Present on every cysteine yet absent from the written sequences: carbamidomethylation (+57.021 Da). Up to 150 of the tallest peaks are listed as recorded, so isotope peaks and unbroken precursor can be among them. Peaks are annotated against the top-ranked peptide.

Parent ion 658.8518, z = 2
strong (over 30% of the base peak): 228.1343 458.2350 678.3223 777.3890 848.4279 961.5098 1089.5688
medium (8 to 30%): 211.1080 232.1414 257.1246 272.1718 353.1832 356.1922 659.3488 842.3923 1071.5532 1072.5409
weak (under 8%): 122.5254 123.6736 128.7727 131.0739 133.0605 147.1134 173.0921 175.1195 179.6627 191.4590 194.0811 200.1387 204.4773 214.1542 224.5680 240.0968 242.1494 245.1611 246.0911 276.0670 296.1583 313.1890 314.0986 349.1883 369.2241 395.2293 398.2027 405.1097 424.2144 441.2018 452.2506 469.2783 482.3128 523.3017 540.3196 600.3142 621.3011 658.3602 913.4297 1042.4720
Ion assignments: 175.1195 (y1) | 232.1414 (y2) | 458.2350 (y4) | 621.3011 (y5) | 678.3223 (y6) | 777.3890 (y7) | 848.4279 (y8) | 961.5098 (y9) | 1089.5688 (y10) | 228.1343 (b2) | 356.1922 (b3) | 469.2783 (b4) | 540.3196 (b5) | 1071.5532 (y10-H2O) | 1072.5409 (y10-NH3) | 600.3142 (y11-H2O++) | 211.1080 (b2-NH3) | 452.2506 (b4-NH3) | 200.1387 (a2) | 214.1542 (int. QL-CO) | 242.1494 (int. QL) | 257.1246 (int. QQ) | 313.1890 (int. QLA)
Candidate sequences:
#1 VQQLAVGYPEGR | very strong, 99%
Chemical formula: C58H93N17O18
Precursor error: +0.5 ppm
Matched intensity: 80%
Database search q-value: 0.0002
Neutral mass: 1315.689 Da

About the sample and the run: Species listed for the study: Spodoptera frugiperda and Trichoplusia ni. Experimental condition: strain: High Five; material: cells; extract: tryptic peptides, high pH reversed-phase prefractionated; method: MaxQuant Andromeda peak list, HCD FTMS. Protease: trypsin. Peaks come from MaxQuant's processed lists, in which most multiply charged fragments are given as 1+.